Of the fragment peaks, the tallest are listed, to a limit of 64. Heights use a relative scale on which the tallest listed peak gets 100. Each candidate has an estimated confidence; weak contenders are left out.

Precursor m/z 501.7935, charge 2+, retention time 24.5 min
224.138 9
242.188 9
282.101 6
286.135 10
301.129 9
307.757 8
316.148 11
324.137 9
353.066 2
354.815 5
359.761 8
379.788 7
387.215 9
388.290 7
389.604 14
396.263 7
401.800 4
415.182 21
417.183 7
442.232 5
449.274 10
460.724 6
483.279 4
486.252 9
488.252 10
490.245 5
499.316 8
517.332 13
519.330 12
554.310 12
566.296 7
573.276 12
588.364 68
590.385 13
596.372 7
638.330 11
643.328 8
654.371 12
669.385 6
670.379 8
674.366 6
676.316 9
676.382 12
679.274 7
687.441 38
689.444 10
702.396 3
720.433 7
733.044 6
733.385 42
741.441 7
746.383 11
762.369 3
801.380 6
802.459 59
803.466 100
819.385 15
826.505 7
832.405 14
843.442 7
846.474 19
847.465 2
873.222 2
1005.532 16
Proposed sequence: SLDVAELKK
How sure: secure, 99%
Could also be: none in contention
Modified residues: none
Molecular formula: C44H79N11O15
Explained intensity: 31%
Bond coverage: 5 of 8
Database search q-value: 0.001
Measured neutral mass: 1001.572 Da
Annotation: [(286.135, "int. DVA"), (316.148, "b3"), (388.290, "y3"), (415.182, "int. DVAE"), (449.274, "y8-H2O^2"), (486.252, "b5"), (499.316, "y4-H2O"), (517.332, "y4"), (588.364, "y5"), (687.441, "y6"), (802.459, "y7")]

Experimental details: The digestion used trypsin. Instrument = timsTOF Pro.